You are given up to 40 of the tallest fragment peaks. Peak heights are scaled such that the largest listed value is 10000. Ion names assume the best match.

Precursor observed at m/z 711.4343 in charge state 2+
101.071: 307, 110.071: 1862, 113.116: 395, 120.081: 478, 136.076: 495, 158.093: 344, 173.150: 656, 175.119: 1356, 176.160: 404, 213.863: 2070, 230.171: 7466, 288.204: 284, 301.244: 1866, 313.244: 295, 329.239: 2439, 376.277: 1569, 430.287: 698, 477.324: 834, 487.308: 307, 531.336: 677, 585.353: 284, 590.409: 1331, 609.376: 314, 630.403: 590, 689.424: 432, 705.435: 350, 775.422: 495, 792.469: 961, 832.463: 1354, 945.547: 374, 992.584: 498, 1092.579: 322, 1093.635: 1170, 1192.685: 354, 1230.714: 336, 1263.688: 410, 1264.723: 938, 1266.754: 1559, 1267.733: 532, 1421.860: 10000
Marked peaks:
- y1, 376.28
- y2, 477.32
- y3, 590.41
- y4, 705.44
- y5, 792.47
- y7, 992.58
- y8, 1093.64
- b1, 329.24
- b2, 430.29
- b3, 531.34
- b4, 630.40
- b6, 832.46
- b7, 945.55
- a1, 301.24
- prec, 1421.86
- intact tag, 230.17
Matches:
- (tmt)-VTTVSDLTK(tmt), firm
Molecular formula: C57[13C]8H114N12[15N]2O20; Mass error: -0.2 ppm; Intensity explained: 68%; Order taken from the database: none

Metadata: Sample from Homo sapiens. Experimental condition: material: esophageal biopsy; multiplexed: Barrett's esophagus, paired adjacent normal and non-Barrett's control biopsies. Peptides were generated by digestion with trypsin. Measurements were performed with Q Exactive HF-X as the instrument. The peak lists were processed by MaxQuant, which moves fragments of known charge to their 1+ m/z.